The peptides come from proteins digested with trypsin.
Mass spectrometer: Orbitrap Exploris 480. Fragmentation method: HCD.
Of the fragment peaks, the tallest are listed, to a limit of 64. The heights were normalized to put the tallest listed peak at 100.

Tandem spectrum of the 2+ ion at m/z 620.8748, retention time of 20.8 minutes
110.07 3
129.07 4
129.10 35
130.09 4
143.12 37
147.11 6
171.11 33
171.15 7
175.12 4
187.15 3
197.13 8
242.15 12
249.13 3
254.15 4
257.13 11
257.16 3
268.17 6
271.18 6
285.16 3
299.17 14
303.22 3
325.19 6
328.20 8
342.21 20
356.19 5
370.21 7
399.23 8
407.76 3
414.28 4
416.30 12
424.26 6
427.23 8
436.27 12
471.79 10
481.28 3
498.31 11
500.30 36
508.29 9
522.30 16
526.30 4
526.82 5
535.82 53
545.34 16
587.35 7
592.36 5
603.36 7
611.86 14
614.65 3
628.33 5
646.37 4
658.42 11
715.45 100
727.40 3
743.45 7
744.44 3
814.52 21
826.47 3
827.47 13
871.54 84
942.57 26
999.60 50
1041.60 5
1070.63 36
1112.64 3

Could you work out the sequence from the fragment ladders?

The precursor at m/z 620.8748 with charge 2+ has a neutral mass of 1239.735 Da.

The y series is read from the C-terminus and starts from water plus a proton (19.018):
y1 147.11: +128.09 = K
y2 303.22: +156.11 = R
y3 416.30: +113.08 = L/I
y4 545.34: +129.04 = E
y5 658.42: +113.08 = L/I
y6 715.45: +57.03 = G
y7 814.52: +99.07 = V
y8 871.54: +57.02 = G
y9 942.57: +71.03 = A
y10 999.60: +57.03 = G
y11 1070.63: +71.03 = A
Last y ion to MH+: 170.11 = a gap (could be A + V, or G + L/I, in either order)

b ladder from the N-terminus, baseline proton = 1.007:
b2 171.11: +170.10 = a gap (could be A + V, or G + L/I, in either order)
b3 242.15: +71.04 = A
b4 299.17: +57.02 = G
b5 370.21: +71.04 = A
b6 427.23: +57.02 = G
b7 526.30: +99.07 = V

Together the steps give [170.10 Da]AGAGVGLELRK, with each open stretch written as its mass. Mass does not tell L from I, so L stands for either.

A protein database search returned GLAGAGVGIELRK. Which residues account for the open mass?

170.10 Da is GL, whose residues add up to 170.106.
Calculated mass 1239.730 Da; observed 1239.735 Da.

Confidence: 99%
Peak identities: 129.07 [internal AG]; 129.10 [y1-H2O+]; 130.09 [y1-NH3+]; 143.12 [a2+]; 147.11 [y1+]; 171.11 [b2+]; 242.15 [b3+]; 257.13 [internal AGAG]; 271.18 [a4+]; 285.16 [internal GAGV]; 299.17 [b4+]; 303.22 [y2+]; 342.21 [a5+]; 370.21 [b5+]; 399.23 [a6+]; 407.76 [y7++]; 416.30 [y3+]; 427.23 [b6+]; 436.27 [y8++]; 471.79 [y9++]; 498.31 [a7+]; 500.30 [y10++]; 508.29 [b7-H2O+]; 526.30 [b7+]; 526.82 [y11-H2O++]; 535.82 [y11++]; 545.34 [y4+]; 592.36 [y12++]; 611.86 [precursor-H2O++]; 658.42 [y5+]; 715.45 [y6+]; 814.52 [y7+]; 871.54 [y8+]; 942.57 [y9+]; 999.60 [y10+]; 1070.63 [y11+]